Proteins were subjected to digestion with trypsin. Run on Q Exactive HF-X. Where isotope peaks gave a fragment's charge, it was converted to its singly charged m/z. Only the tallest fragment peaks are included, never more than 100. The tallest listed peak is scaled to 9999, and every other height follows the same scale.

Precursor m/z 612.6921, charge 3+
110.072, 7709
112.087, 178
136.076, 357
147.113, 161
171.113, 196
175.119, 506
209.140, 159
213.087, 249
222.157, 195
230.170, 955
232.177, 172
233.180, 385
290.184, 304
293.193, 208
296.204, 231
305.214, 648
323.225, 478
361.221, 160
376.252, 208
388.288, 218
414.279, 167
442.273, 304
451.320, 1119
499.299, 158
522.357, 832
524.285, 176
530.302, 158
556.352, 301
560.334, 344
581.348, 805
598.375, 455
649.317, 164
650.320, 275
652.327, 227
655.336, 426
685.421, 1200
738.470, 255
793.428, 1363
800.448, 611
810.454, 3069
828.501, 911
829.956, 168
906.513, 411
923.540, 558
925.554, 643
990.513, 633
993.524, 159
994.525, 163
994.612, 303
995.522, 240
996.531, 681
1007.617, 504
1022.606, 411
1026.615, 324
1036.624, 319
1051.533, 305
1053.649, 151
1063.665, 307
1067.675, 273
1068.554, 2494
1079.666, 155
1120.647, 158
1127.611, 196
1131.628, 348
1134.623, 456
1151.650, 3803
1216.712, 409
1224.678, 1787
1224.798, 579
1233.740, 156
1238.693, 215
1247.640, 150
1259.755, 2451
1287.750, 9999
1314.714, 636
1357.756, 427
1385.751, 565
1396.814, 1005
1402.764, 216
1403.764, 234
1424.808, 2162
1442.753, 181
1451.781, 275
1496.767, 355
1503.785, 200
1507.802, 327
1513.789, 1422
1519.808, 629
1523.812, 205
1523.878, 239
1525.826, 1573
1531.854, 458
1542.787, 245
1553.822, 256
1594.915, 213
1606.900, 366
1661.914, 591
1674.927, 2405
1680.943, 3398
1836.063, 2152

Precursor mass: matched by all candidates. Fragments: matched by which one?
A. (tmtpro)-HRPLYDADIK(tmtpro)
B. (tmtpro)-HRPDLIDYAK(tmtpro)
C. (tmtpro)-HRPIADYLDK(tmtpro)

Choice B, (tmtpro)-HRPDLIDYAK(tmtpro). Count of matched b and y ions: 5 for A, 14 for B and 5 for C.

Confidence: very high, 99%
Explained peaks: 110.072 is imm H, 112.087 is imm R-NH3, 136.076 is imm Y, 305.214 is whole tag, 414.279 is a1, 442.273 is b1, 451.320 is y1, 522.357 is y2, 581.348 is b2-NH3, 598.375 is b2, 685.421 is y3, 793.428 is b4-NH3, 800.448 is y4, 810.454 is b4, 906.513 is b5-NH3, 923.540 is b5, 1026.615 is y6, 1036.624 is b6, 1134.623 is b7-NH3, 1151.650 is b7, 1238.693 is y8, 1314.714 is b8, 1357.756 is a9, 1385.751 is b9, 1836.063 is parent